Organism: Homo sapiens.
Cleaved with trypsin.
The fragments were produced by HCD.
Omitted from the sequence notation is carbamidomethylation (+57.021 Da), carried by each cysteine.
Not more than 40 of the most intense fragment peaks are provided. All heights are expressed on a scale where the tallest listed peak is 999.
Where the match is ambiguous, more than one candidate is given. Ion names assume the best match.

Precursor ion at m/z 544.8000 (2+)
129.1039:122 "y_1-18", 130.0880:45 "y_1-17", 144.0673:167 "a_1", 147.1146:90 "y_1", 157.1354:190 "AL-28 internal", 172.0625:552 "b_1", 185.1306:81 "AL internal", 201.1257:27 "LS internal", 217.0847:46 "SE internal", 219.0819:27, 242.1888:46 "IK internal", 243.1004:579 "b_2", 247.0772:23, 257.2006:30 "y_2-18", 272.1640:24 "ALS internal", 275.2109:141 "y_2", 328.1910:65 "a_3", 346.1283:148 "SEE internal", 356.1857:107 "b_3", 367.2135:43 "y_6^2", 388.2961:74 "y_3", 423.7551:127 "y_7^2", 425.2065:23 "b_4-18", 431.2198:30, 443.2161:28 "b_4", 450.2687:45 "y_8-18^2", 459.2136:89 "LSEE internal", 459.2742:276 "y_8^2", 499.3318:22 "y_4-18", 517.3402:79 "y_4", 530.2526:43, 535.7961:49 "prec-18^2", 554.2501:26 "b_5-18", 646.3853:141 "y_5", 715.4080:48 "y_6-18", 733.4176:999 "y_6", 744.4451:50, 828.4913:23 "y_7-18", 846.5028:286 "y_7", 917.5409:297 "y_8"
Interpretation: [Acetyl]-EALSEEIKK
Confidence: 0.99
Also possible: n/a
Mods: acetylation on the N-terminus
Chemical formula: C47H81N11O18
Mass error: +8.6 ppm
Bond coverage: 8 of 8
Organism: Homo sapiens
Observed mass: 1087.585 Da